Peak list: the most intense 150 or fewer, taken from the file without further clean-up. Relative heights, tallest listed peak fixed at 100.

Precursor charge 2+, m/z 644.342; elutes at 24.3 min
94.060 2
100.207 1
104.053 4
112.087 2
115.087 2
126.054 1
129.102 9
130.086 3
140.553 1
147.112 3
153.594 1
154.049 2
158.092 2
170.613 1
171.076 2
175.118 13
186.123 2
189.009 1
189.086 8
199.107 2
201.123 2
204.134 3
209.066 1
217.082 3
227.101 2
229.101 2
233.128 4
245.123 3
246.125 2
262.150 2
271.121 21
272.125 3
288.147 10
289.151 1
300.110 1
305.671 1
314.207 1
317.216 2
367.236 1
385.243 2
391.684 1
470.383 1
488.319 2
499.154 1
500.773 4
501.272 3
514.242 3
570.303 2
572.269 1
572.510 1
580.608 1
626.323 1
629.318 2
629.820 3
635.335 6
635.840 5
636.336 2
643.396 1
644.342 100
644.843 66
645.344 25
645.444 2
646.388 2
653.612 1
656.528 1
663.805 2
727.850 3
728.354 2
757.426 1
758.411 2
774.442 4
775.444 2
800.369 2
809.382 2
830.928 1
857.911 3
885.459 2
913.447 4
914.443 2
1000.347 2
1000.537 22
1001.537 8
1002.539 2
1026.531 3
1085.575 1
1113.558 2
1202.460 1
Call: MRPEQGTLISR (0.99)
Modified residues: none
Elemental formula: C53H94N18O17S
Calculated mass: 1286.6765 Da
Intensity explained: 78%
Protein: Sulfopyruvate decarboxylase, beta subunit (comE, A0A0K2G7V5)
Location: 1-11
Species: Nitrospira moscoviensis
Measured neutral mass: 1286.669 Da
Order taken from the database: M1-R2, P3-E4, G6-T7
Annotated peaks: 175.118 = y1, 262.150 = y2, 488.319 = y4, 646.388 = y6, 774.442 = y7, 1000.537 = y9, 500.773 = y9²⁺, 288.147 = b2, 514.242 = b4, 800.369 = b7, 913.447 = b8, 1026.531 = b9, 1113.558 = b10, 158.092 = y1-NH3, 245.123 = y2-NH3, 570.303 = y10-NH3²⁺, 271.121 = b2-NH3, 391.684 = b7-H2O²⁺, 885.459 = a8, 1085.575 = a10, 635.335 = parent-H2O²⁺, 644.342 = parent²⁺, 199.107 = PE-CO internal, 201.123 = IS internal, 227.101 = PE internal, 314.207 = LIS internal, 385.243 = GTLI internal, 104.053 = M immonium, 112.087 = R-NH3 immonium, 272.125 = b2-NH3 13C, 289.151 = b2 13C, 501.272 = y9²⁺ 13C, 635.840 = parent-H2O²⁺ 13C, 636.336 = parent-H2O²⁺ 13C2, 644.843 = parent²⁺ 13C, 645.344 = parent²⁺ 13C2, 775.444 = y7 13C, 914.443 = b8 13C, 1001.537 = y9 13C, 1002.539 = y9 13C2

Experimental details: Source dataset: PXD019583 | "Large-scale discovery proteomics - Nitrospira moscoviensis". Source organism: Nitrospira moscoviensis. Experimental condition: run type: fraction series; strain: M-1; genome: NZ_CP011801.1; material: cells; medium: NOB mineral salts medium with nitrite; setting: membrane bioreactor, steady state; extract: soluble protein fraction, high pH reversed-phase fractionated; fraction: high pH fraction 4. The protease used was trypsin. Spectra were acquired on Q Exactive.